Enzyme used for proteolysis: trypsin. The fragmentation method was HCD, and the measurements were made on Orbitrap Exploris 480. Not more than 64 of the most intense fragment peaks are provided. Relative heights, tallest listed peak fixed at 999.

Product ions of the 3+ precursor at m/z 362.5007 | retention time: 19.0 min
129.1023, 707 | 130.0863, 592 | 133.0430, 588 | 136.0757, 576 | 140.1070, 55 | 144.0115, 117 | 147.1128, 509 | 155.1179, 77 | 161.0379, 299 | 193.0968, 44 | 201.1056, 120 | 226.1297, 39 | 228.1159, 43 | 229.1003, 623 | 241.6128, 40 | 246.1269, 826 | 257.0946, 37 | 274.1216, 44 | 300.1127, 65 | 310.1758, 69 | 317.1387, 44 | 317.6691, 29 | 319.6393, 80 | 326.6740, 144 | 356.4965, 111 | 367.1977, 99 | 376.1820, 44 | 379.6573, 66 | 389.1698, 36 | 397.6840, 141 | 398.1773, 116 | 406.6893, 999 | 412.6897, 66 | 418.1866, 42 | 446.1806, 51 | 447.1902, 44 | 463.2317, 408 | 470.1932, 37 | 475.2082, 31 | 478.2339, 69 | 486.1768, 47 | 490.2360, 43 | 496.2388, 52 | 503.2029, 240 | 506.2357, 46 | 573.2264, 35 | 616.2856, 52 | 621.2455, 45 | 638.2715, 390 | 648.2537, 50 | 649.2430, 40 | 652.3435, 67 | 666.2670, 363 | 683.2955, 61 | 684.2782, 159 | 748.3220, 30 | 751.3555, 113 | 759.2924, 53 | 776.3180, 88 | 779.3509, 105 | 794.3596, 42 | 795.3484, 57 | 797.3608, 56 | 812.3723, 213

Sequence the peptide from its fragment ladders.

Precursor: m/z 362.5007; charge: 3+; neutral mass: 1084.480 Da.

The y-ion series, read from the C-terminus, with a start of 19.018 (water plus a proton):
y1 147.1128: +128.0950 = K
y2 310.1758: +163.0630 = Y
y3 367.1977: +57.0219 = G
y4 496.2388: +129.0411 = E
y5 652.3435: +156.1047 = R
y6 812.3723: +160.0288 = C(+57.02)
Difference between MH+ and the last y ion: 273.12 = possibly C(+57.02) + L/I, or S + W (order not shown)

We read the b series from the N-terminus, starting from a proton (1.007):
b2 274.1216: +273.1143 = possibly C(+57.02) + L/I, or S + W (order not shown)
b(n) 776.3180: +502.1964 = a gap, left open
From the end of the b ladder to the whole peptide (MH+, less water): 291.16 = possibly K + Y (order not shown)

These singly charged ions give only part of the sequence: [gap 273.1143]C[Carbamidomethyl]REGYK.

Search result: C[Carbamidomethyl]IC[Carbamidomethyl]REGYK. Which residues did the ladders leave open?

C[Carbamidomethyl]I accounts for the 273.1143 gap (calc. 273.115).
The peptide's calculated mass is 1084.479 Da.

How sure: 99%
Matched peaks:
y(6)²⁺ 406.69
a(2) 246.13
y(1)-H2O 129.10
y(1)-NH3 130.09
a(1) 133.04
immonium Y 136.08
y(1) 147.11
y(7)²⁺ 463.23
internal C[Carbamidomethyl]REG 503.20
y(6) 812.37
y(5)²⁺ 326.67
y(6)-H2O²⁺ 397.68
y(6)-NH3²⁺ 398.18
p-H2O³⁺ 356.50
y(3) 367.20
b(6) 776.32
y(2) 310.18
y(4)-H2O 478.23
y(5) 652.34
b(6)-H2O²⁺ 379.66
y(6)-NH3 795.35
b(6)-NH3 759.29
y(4) 496.24
internal C[Carbamidomethyl]RE 446.18
internal REGY 506.24
internal C[Carbamidomethyl]R 317.14
b(2) 274.12
y(6)-H2O 794.36
b(7)²⁺ 470.19
b(4)-NH3 573.23
a(6) 748.32
y(5)-H2O²⁺ 317.67